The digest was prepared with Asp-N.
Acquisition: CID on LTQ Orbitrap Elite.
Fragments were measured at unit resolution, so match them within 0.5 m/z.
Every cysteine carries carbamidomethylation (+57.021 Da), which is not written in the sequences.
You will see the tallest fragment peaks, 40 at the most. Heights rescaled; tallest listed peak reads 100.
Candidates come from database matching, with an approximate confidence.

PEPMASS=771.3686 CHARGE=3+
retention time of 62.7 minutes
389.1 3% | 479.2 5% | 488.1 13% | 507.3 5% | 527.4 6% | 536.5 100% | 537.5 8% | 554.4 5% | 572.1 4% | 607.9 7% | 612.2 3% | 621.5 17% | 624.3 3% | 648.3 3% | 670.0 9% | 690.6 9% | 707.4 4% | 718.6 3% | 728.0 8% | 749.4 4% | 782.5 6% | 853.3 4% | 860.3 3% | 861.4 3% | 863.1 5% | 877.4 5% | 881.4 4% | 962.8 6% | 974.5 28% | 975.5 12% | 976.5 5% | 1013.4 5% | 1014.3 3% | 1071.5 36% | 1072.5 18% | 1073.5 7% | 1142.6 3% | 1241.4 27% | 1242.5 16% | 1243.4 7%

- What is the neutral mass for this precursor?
  Taking the proton mass 1.00728 off the m/z and then multiplying by 3 gives 2311.084 Da.

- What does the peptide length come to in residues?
  A total of 20 residues.

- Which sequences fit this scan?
  1. DLCAKHGVECAPPQTCSRLL, confident, 99%

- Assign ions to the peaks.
  648.3 y_5
749.4 y_6
877.4 y_7
974.5 y_8
1071.5 y_9
536.5 y_9^2+
1142.6 y_10
863.1 y_15^2+
389.1 b_3
881.4 b_8
1241.4 b_11
621.5 b_11^2+
670.0 b_12^2+
860.3 y_7-NH3
488.1 y_4 or y_8^2+
975.5 y_8 iso1
1072.5 y_9 iso1
1242.5 b_11 iso1

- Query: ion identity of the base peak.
  m/z: 536.5 | Ion: y_9^2+ | Description: the last 9 residues (PPQTCSRLL), charge 2+